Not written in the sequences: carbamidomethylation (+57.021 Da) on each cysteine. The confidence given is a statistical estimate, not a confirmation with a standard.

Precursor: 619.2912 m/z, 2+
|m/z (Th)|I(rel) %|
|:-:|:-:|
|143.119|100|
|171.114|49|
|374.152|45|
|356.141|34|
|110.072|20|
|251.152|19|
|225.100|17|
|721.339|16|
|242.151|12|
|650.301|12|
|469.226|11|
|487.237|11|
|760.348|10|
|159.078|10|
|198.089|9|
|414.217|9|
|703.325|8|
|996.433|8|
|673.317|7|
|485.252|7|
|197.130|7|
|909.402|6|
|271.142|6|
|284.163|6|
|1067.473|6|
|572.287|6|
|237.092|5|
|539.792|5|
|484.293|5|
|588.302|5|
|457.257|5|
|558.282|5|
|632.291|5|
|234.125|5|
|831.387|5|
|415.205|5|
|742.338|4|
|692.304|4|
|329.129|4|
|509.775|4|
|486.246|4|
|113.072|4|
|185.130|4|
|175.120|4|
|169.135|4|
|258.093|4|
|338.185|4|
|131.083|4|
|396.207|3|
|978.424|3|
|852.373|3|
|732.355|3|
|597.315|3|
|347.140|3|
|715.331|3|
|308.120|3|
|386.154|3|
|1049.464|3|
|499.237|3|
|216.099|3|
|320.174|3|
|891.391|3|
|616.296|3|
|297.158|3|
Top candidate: GIASGMAYLHSM [99%]
Molecular formula: C53H84N14O16S2
Precursor mass error: +3.8 ppm
Explained intensity: 76%
Source protein: LIM domain kinase 2 (LIMK2, P53671)
Organism: Homo sapiens
Precursor neutral mass: 1236.568 Da
Order not shown by the fragments: G1-I2, S11-M12
Peaks accounted for:
110.072: imm H
131.083: AS-28 internal
143.119: a2
159.078: AS internal
171.114: b2
185.130: IA internal
198.089: ASG-18 internal
216.099: ASG internal
225.100: HS internal
237.092: y2
242.151: b3
251.152: LH internal
320.174: LHS-18 internal
338.185: LHS internal
347.140: ASGM internal
356.141: y3-18
374.152: y3
414.217: YLH internal
469.226: y4-18
485.252: AYLH internal
487.237: y4
499.237: b6-18
632.291: y5-18
650.301: y5
703.325: y6-18
721.339: y6
852.373: y7
891.391: y8-18
909.402: y8
978.424: y9-18
996.433: y9
1049.464: y10-18
1067.473: y10

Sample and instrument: The sample analysed here came from Homo sapiens. Ions fragmented via HCD.